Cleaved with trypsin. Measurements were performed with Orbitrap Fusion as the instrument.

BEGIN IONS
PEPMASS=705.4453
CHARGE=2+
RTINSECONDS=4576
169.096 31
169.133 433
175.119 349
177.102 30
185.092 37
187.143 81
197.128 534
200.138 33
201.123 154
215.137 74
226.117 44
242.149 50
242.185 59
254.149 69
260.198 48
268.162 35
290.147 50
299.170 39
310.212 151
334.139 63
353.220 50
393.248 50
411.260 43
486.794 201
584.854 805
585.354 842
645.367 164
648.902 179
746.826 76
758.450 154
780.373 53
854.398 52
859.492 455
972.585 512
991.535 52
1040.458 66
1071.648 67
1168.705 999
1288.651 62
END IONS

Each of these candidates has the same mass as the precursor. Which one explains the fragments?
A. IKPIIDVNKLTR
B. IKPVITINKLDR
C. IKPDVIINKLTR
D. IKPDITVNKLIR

Answer: B, IKPVITINKLDR.

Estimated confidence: near certain, 99%
Marked peaks:
175.119	y(1) +R
290.147	y(2) +D
645.367	y(5) +NKL
758.450	y(6) +I
859.492	y(7) +T
972.585	y(8) +I
486.794	y(8)^2
1071.648	y(9) +V
1168.705	y(10) +P
584.854	y(10)^2
648.902	y(11)^2 +K
242.185	b(2) +IK
169.133	internal PV-CO
187.143	internal IT-CO
197.128	internal PV
215.137	internal IT
310.212	internal PVI
411.260	internal PVIT
585.354	y(10)^2 isotope